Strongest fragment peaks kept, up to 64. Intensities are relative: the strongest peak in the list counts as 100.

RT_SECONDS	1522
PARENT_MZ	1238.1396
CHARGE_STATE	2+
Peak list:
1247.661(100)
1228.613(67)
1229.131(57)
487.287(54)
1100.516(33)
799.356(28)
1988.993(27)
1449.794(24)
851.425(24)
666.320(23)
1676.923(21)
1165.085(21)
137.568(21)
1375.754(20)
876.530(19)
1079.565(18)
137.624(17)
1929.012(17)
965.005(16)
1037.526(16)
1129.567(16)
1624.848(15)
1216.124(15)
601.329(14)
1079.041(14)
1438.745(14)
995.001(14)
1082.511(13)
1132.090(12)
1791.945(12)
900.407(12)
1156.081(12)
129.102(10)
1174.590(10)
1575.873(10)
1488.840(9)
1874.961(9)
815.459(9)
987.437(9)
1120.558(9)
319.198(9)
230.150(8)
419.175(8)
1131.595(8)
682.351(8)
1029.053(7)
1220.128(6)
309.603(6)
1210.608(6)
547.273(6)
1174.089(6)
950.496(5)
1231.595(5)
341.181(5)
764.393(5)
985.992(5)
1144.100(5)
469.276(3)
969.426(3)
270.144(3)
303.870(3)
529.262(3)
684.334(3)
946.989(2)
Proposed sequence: TSETKHDTSLKPISVSYNPATAK (firm, 99%)
Calculated monoisotopic mass: 2474.2653 Da | Share of listed intensity explained: 81% | Species: Homo sapiens | Observed mass: 2474.265 Da
Peak labels:
1247.661: y12
1228.613: b11
1229.131: precursor-H2O++
487.287: y5
1100.516: b10
799.356: b7
1988.993: b18
851.425: y8
666.320: b6-H2O
1676.923: y16
1165.085: b22++
1375.754: y13
1929.012: y18
965.005: y18++
1037.526: y10
1129.567: b21++
1624.848: b15
601.329: y6
1079.041: b20++
1438.745: b13
995.001: b18++
1082.511: b10-H2O
1791.945: y17
900.407: b8
1156.081: b22-H2O++
129.102: y1-H2O
1575.873: y15
1488.840: y14
1874.961: b17
987.437: b9
1120.558: b21-H2O++
319.198: y3
230.150: int TK
419.175: b4
1029.053: y19++
1210.608: b11-H2O
547.273: b5
950.496: y9
341.181: int PATA
764.393: y7
985.992: b18-H2O++
1144.100: y21++
469.276: y5-H2O
969.426: b9-H2O
270.144: int PAT
529.262: b5-H2O
684.334: b6

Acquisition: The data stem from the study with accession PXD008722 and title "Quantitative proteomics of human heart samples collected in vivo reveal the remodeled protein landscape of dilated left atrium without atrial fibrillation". The material is from Homo sapiens. The digest was prepared with trypsin. Acquired on Q Exactive with HCD.